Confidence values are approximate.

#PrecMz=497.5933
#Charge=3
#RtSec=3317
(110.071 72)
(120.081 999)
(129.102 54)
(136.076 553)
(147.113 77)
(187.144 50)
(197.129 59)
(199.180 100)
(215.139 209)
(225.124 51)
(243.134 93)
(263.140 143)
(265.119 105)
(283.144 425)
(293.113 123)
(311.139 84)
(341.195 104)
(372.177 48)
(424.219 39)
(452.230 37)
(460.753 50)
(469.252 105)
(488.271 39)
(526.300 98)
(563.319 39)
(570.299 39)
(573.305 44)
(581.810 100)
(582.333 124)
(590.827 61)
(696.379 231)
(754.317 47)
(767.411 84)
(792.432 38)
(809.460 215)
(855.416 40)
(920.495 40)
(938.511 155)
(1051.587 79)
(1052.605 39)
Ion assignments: 110.071 is immonium H, 120.081 is immonium F, 129.102 is y1-H2O, 136.076 is immonium Y, 147.113 is y1, 215.139 is internal EL-CO, 225.124 is internal EL-H2O, 243.134 is internal EL, 265.119 is internal YE-CO, 283.144 is a2, 293.113 is internal YE, 311.139 is b2, 341.195 is y3, 372.177 is internal ELE, 452.230 is y4-NH3, 460.753 is y8-H2O++, 469.252 is y4, 526.300 is y9++, 581.810 is y10-H2O++, 582.333 is y5, 590.827 is y10++, 696.379 is y6, 792.432 is y7-NH3, 809.460 is y7, 920.495 is y8-H2O, 938.511 is y8, 1051.587 is y9
Peptide candidates:
1. FYELELNIQGHK (prob. 99%)
Modified residues: none
Molecular formula: C69H103N17O20
Share of listed intensity explained: 85%
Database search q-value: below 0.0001
Source protein: Ubiquitin carboxyl-terminal hydrolase 48 (Usp48, Q3V0C5)
Location: 236-247
Neutral mass: 1489.758 Da
Order not shown by the fragments: F1-Y2, G10-H11

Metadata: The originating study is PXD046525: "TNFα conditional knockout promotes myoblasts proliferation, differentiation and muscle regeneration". organism=Mus musculus. Sample details: material: primary myoblasts; genotype: floxed control (Tnf flox); time: 2 days differentiation; extract: nuclear protein fraction. The proteins underwent trypsin digestion. These are HCD spectra acquired on Orbitrap Exploris 480.